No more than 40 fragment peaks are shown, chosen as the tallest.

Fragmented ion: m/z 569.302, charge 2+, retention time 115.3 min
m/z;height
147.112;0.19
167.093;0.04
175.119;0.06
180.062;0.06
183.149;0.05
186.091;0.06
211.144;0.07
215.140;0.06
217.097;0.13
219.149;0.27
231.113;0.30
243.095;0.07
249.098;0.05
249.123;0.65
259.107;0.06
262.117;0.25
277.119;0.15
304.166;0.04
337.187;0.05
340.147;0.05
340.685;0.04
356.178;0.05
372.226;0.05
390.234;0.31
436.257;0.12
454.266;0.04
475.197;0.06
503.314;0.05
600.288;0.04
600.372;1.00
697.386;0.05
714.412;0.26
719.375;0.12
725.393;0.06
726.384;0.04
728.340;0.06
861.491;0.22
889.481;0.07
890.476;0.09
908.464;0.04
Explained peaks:
147.112 y1 +K
390.234 y4 +GSV
503.314 y5 +L
600.372 y6 +P
714.412 y7 +N
861.491 y8 +F
277.119 b2 +EF
372.226 y4-H2O
697.386 y7-NH3
259.107 b2-H2O
249.123 a2
183.149 int(PL-CO)
211.144 int(PL)
262.117 int(FN)
454.266 int(PLGSV)
Suggested sequence: EFFNPLGSVK
Probability: 99%
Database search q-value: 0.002; Neutral mass: 1136.589 Da; Peptide ends: one end was not made by the enzyme

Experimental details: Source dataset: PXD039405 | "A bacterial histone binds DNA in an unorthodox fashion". Sample details: organism: Bdellovibrio bacteriovorus; material: cells; extract: whole cell extract; method: Q Exactive, HCD, 120 min gradient. Proteolysis was carried out with trypsin. Fragment ions were generated by HCD.